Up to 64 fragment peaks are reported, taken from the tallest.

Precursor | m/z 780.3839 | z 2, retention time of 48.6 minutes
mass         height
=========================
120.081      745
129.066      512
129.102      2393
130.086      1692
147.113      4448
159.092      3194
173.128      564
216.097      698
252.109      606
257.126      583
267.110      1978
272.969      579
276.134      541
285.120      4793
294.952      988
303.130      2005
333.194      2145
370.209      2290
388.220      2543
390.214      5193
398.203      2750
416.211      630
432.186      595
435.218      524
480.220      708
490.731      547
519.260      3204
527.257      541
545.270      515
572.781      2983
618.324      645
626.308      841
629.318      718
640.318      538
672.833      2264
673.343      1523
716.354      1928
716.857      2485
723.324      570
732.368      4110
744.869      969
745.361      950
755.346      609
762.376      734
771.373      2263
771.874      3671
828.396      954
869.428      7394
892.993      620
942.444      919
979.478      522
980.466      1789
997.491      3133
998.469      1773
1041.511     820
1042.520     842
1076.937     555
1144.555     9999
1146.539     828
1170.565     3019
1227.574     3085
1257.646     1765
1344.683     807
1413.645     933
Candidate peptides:
1. AGSSIFQHNVEGWK (prob. 0.99)
Modified residues: none; Error: +0.3 ppm; Backbone bonds with an ion: 13 of 13; Species: Homo sapiens; Neutral mass: 1558.753 Da
Fragment matches:
ion	m/z
F immonium	120.081
b2	129.066
y1-H2O	129.102
y1-NH3	130.086
y1	147.113
W immonium	159.092
b3	216.097
int HN	252.109
int FQ	276.134
b4-H2O	285.120
b4	303.130
y2	333.194
a5	388.220
y3	390.214
b5-H2O	398.203
b5	416.211
y7++	435.218
int HNVE	480.220
y8-NH3++	490.731
y4	519.260
b6-H2O	545.270
y9++	572.781
y5	618.324
y10++	629.318
y11++	672.833
b7-H2O	673.343
y12++	716.354
y12++ M+1	716.857
y6	732.368
y13++	744.869
prec-H2O++	771.373
prec-NH3++	771.874
b8	828.396
y7	869.428
b9	942.444
y8-H2O	979.478
y8-NH3	980.466
y8	997.491
b10	1041.511
b10 M+1	1042.520
y9	1144.555
b11	1170.565
b12	1227.574
y10	1257.646
y11	1344.683
b13	1413.645

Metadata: The origin of the sample is Homo sapiens. Digest: trypsin. These are HCD spectra.